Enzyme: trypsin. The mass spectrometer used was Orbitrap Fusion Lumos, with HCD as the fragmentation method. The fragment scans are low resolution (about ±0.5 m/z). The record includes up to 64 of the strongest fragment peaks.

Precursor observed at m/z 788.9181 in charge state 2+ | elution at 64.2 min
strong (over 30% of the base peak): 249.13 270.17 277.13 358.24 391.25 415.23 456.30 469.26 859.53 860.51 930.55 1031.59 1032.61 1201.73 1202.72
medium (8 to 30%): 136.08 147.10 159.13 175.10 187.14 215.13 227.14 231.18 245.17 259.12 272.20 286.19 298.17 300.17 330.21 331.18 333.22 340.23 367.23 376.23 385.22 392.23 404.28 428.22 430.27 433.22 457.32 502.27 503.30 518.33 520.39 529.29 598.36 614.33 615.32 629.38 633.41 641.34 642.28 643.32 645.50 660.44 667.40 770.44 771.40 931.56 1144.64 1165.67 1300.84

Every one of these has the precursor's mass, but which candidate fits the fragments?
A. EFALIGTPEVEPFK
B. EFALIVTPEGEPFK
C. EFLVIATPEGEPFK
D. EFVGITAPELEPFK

D, that is, EFVGITAPELEPFK. Matches (b and y ions) = 7 for A, 7 for B, 5 for C and 14 for D.

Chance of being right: 0.99
Labelled peaks: y9 1031.59 | y7 859.53 | y3 391.25 | a2 249.13 | y11 1201.73 | b2 277.13 | y9 iso1 1032.61 | y8 930.55 | y11 iso1 1202.72 | b3-H2O 358.24 | y7 iso1 860.51 | b4-H2O 415.23 | y1 147.10 | y4-NH3 503.30 | b2-H2O 259.12 | y5 633.41 | y10 1144.64 | a5 518.33 | b4 433.22 | y4-H2O 502.27 | y8 iso1 931.56 | y12 1300.84 | y4 520.39 | y3 iso1 392.23 | b3 376.23 | b6-H2O 629.38 | y7 2+ 430.27